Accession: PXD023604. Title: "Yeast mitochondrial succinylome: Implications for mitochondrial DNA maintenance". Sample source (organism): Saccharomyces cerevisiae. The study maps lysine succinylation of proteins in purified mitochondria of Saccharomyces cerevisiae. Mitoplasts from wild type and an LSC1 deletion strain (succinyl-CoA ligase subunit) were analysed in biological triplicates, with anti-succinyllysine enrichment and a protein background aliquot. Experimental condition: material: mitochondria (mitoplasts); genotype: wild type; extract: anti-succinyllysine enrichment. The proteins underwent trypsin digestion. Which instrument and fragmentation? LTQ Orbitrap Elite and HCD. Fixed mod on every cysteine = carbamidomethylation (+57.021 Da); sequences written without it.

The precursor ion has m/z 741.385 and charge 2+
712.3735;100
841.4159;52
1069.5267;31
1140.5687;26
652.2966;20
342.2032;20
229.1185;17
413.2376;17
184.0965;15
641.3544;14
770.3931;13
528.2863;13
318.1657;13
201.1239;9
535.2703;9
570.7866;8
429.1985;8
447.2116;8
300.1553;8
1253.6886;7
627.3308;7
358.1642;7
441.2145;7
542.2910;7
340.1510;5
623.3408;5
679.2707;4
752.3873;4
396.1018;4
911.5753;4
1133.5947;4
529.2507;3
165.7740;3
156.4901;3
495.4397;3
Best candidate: DLLAK[Succinyl]EPSPANAR
Certainty: 90%
Not ruled out: nothing close
Modifications: succinylation on K5
Formula: C63H104N18O23
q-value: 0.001
Source protein: Superoxide dismutase [Mn], mitochondrial (SOD2, P00447)
Taxon: Saccharomyces cerevisiae
Precursor neutral mass: 1480.755 Da
Peptide ends: one end was not made by the enzyme
Order not fixed by the main ion series: D1-L2, P7-S8, P9-R13
Identified fragments: 528.29 [y5], 712.37 [y7], 841.42 [y8], 1069.53 [y9], 535.27 [y9^2], 1140.57 [y10], 570.79 [y10^2], 627.33 [y11^2], 229.12 [b2], 342.20 [b3], 413.24 [b4], 641.35 [b5], 770.39 [b6], 623.34 [b5-18], 752.39 [b6-18], 201.12 [a2], 300.16 [int. AK[Succinyl]], 340.15 [int. K[Succinyl]E-18], 358.16 [int. K[Succinyl]E], 429.20 [int. AK[Succinyl]E]